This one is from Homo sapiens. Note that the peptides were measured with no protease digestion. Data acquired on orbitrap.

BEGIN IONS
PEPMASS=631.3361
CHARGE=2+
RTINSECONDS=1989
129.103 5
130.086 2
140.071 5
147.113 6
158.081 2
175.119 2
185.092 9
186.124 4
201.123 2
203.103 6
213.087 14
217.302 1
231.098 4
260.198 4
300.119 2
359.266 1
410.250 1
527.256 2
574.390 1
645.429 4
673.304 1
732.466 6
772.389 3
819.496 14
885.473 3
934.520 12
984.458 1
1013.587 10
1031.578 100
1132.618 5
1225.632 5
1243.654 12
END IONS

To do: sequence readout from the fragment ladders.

For precursor m/z 631.3361 and charge 2+: neutral mass 1260.658 Da.

y series, reading in from the C-terminus, initial value water plus a proton (19.018):
y1 147.113: +128.095 = K
y2 260.198: +113.085 = L/I
y3 359.266: +99.068 = V
y5 574.390: +215.124 = possibly K + S (order not shown)
y6 645.429: +71.039 = A
y7 732.466: +87.037 = S
y8 819.496: +87.030 = S
y9 934.520: +115.024 = D
y10 1031.578: +97.058 = P
y11 1132.618: +101.040 = T
From: last y ion; to: whole peptide (MH+); difference: 129.05 = E

These steps get as far as ETPDSSA<gap 215.124>VLK, leaving the gaps open. L = Leu or Ile.

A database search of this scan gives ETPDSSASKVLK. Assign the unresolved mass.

215.124 = SK (calculated 215.127)
Calculated mass 1260.656 Da; observed 1260.658 Da.

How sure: 99%
What each peak is: {"y1": 147.113, "y2": 260.198, "y3": 359.266, "y5": 574.390, "y6": 645.429, "y7": 732.466, "y8": 819.496, "y8++": 410.250, "y9": 934.520, "y10": 1031.578, "y11": 1132.618, "b2": 231.098, "y1-H2O": 129.103, "y1-NH3": 130.086, "b2-H2O": 213.087, "b10-H2O": 984.458, "a2": 203.103, "internal PDS": 300.119}